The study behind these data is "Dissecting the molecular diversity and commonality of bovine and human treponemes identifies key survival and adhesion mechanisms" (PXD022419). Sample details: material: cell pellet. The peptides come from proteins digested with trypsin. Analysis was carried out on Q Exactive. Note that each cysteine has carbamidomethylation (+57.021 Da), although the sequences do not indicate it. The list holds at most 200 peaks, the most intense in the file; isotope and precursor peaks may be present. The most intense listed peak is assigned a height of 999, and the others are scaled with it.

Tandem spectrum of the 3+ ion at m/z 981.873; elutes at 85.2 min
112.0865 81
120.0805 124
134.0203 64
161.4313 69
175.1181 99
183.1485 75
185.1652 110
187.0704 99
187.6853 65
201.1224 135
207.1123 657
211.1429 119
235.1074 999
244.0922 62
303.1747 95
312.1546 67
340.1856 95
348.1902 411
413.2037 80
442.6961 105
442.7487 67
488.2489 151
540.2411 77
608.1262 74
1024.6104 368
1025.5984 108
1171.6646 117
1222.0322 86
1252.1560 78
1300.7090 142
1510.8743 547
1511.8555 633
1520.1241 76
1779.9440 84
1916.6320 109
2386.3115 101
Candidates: {"SFLVDQTTDLTVLPLEFPVLVKPTDR": "90%"}
Mods: none
Formula: C136H219N31O41
Explained intensity: 65%
Protein match: ATP-grasp domain-containing protein (HMPREF9195_00278, A0AA87NN07)
Observed mass: 2942.597 Da
Labelled peaks:
mz,ion
235.11,b(2)
207.11,a(2)
1510.87,y(13)
348.19,b(3)
1024.61,y(9)
488.25,y(4)
1300.71,y(11)
201.12,internal TV
120.08,immonium F
211.14,internal LP
1171.66,y(10)
175.12,y(1)
340.19,internal PLE
112.09,immonium R-NH3
183.15,internal LP-CO
244.09,internal DQ